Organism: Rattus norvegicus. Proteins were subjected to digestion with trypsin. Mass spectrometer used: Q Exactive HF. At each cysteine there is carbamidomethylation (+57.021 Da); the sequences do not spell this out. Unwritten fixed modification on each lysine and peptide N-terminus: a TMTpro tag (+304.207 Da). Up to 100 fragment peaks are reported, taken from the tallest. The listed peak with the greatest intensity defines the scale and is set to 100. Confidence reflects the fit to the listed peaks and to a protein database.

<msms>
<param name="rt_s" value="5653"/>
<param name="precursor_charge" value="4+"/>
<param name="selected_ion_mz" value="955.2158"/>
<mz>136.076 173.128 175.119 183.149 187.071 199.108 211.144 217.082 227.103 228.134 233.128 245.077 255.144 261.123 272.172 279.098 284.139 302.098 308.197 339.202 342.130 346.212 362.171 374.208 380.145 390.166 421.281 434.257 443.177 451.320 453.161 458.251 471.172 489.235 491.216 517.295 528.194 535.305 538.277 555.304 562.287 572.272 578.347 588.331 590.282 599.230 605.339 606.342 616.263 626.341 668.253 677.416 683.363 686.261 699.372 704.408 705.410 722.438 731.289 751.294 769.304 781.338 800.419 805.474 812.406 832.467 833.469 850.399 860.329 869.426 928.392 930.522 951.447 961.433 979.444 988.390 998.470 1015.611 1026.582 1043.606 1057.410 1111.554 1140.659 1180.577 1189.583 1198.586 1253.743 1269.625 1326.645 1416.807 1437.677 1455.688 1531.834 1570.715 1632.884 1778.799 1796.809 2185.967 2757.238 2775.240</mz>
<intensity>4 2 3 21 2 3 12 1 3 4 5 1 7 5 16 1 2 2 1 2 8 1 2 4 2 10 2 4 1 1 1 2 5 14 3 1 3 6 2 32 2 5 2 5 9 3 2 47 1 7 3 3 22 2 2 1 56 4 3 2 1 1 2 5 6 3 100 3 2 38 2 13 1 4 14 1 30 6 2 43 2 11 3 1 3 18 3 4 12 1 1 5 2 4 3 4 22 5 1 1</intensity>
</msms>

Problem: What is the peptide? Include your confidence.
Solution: ETAVQPLPLYDTPYEPEDEGASLEGEGAPWPR (prob. 0.99)

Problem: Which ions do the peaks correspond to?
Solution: y1 = 175.119, y2 = 272.172, y3 = 458.251, y4 = 555.304, y5 = 626.341, y6 = 683.363, y7 = 812.406, y8 = 869.426, y9 = 998.470, y10 = 1111.554, y11 = 1198.586, y12 = 1269.625, y13 = 1326.645, y14 = 1455.688, y15 = 1570.715, y17 = 1796.809, y20 = 2185.967, y25 = 2775.240, b1 = 434.257, b2 = 535.305, b3 = 606.342, b4 = 705.410, b5 = 833.469, b6 = 930.522, b7 = 1043.606, b8 = 1140.659, b9 = 1253.743, b10 = 1416.807, b11 = 1531.834, b12 = 1632.884, y2-NH3 = 255.144, y4-NH3 = 538.277, y11-H2O = 1180.577, y14-H2O = 1437.677, y17-H2O = 1778.799, y25-H2O = 2757.238, b2-H2O = 517.295, b3-H2O = 588.331, b7-NH3 = 1026.582, a3 = 578.347, a4 = 677.416, a5 = 805.474, a7 = 1015.611, internal PL-CO = 183.149, internal EG = 187.071, internal TP = 199.108, internal PL = 211.144, internal DT = 217.082, internal EP = 227.103, internal VQ = 228.134, internal PY-CO = 233.128, internal ED = 245.077, internal PY = 261.123, internal YD = 279.098, internal PW = 284.139, internal DEG = 302.098, internal PLP = 308.197, internal QPL = 339.202, internal PED = 342.130, internal TPY = 362.171, internal PLY = 374.208, internal YDT = 380.145, internal PYE = 390.166, internal PLPL = 421.281, internal EPED = 471.172, internal PLYD = 489.235, internal TPYE = 491.216, internal PEDEG = 528.194, internal PLYDT = 590.282, internal PEDEGA = 599.230, internal PYEPE = 616.263, internal PLPLYD = 699.372, internal PYEPED = 731.289, immonium Y = 136.076

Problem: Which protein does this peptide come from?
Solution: Src homology 2 domain containing F (Shf, F1M4K0), residues 216 to 247 (shared; other genes: 1).

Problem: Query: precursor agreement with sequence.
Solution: Error in ppm: +0.3 (calculated m/z 955.2156).

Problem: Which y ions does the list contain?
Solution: y1, y2, y3, y4, y5, y6, y7, y8, y9, y10, y11, y12, y13, y14, y15, y17, y20 and y25.